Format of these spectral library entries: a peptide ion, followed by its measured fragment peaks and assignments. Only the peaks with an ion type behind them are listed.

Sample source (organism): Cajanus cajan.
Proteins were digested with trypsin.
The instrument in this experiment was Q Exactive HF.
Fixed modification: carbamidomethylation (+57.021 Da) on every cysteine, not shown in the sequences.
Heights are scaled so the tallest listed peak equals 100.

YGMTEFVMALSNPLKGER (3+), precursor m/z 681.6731
136.076|100 <imm. Y>
175.119|28 <y1>
183.149|21 <int(PL-CO)>
193.097|12 <a2>
203.084|7 <int(MA)>
211.144|22 <int(PL)>
213.086|7 <int(TE-H2O)>
221.092|26 <b2>
231.097|31 <int(TE)>
231.114|8 <int(VM)>
277.118|8 <int(EF)>
302.153|9 <int(VMA)>
361.182|9 <y3>
378.163|16 <int(TEF)>
450.748|8 <y8²⁺>
489.277|26 <y4>
608.328|23 <y11²⁺>
699.414|71 <y6>
813.457|12 <y7>
900.489|80 <y8>
1013.569|50 <y9>
1084.612|64 <y10>
1215.652|82 <y11>
1314.727|11 <y12>
1461.786|8 <y13>
Posterior probability: 99%

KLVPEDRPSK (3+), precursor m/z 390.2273
130.086|15 <y1-NH3>
147.113|11 <y1>
225.160|16 <b2-NH3>
414.714|100 <y7²⁺>
487.299|12 <y4>
498.230|10 <int(PEDR)>
602.326|30 <y5>
713.357|10 <y6-H2O>
731.368|44 <y6>
828.421|73 <y7>
Posterior probability: 99%

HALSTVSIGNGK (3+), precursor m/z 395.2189
130.086|24 <y1-NH3>
147.113|19 <y1>
173.128|62 <int(LS-CO)>
181.108|23 <a2>
186.124|11 <y2-H2O>
201.123|13 <int(LS)>
204.134|38 <y2>
209.103|100 <b2>
301.150|18 <y3-NH3>
304.177|64 <b3-H2O>
318.177|15 <y3>
322.187|42 <b3>
358.171|25 <y4-NH3>
375.198|87 <y4>
391.208|24 <b4-H2O>
409.219|11 <b4>
488.282|25 <y5>
492.256|45 <b5-H2O>
510.267|24 <b5>
557.303|7 <y6-H2O>
558.287|8 <y6-NH3>
575.314|79 <y6>
678.355|7 <b7-H2O>
Posterior probability: 99%